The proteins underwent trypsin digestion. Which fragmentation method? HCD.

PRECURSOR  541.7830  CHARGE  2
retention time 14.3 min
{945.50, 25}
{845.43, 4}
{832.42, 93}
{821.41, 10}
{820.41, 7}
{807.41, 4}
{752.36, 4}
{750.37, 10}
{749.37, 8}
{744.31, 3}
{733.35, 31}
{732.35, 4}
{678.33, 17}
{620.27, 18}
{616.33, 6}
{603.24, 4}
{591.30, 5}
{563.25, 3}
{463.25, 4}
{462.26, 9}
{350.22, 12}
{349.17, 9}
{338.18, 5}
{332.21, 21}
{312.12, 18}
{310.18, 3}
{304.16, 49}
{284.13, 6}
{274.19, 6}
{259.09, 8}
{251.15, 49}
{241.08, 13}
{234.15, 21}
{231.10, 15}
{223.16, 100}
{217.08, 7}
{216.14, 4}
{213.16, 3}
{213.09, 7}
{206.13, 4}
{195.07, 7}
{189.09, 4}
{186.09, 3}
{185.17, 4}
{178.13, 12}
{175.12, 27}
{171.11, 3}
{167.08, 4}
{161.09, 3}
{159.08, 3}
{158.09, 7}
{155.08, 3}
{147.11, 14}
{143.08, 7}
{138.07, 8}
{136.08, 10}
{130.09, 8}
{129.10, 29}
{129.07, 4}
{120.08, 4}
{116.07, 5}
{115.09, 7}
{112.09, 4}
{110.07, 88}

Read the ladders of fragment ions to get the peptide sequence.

Precursor neutral mass is 1081.551 Da (m/z 541.7830, charge state 2+).

y ions in order from the C-terminus, measured from water plus a proton (19.018):
y1 175.12: +156.10 = R
y2 304.16: +129.04 = E
y 563.25: +259.09 = a gap (could be M + Q, in either order)
y 620.27: +57.02 = G
y 733.35: +113.08 = L/I
y 832.42: +99.07 = V
y 945.50: +113.08 = L/I
From the end of the y ladder to the whole peptide (MH+): 137.06 = H

Series: b; read from: N-terminus; start: a proton (1.007):
b2 251.15: +250.14 = a gap (could be H + L/I, in either order)
b3 350.22: +99.07 = V

What the steps support is HLVLG[259.09]ER; they leave the rest open. L = Leu or Ile.

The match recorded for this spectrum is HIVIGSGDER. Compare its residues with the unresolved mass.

The gap of 259.09 is SGD, calculated 259.080.
The peptide's calculated mass is 1081.552 Da.

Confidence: near certain
Assignments:
| m/z | ion |
|---|---|
| 110.07 | immonium H |
| 112.09 | immonium R-NH3 |
| 158.09 | y1-NH3 |
| 171.11 | int. IG |
| 175.12 | y1 |
| 185.17 | int. IV-CO |
| 213.16 | int. IV |
| 223.16 | a2 |
| 251.15 | b2 |
| 304.16 | y2 |
| 332.21 | b3-H2O |
| 350.22 | b3 |
| 563.25 | y5 |
| 603.24 | y6-NH3 |
| 620.27 | y6 |
| 733.35 | y7 |
| 832.42 | y8 |
| 945.50 | y9 |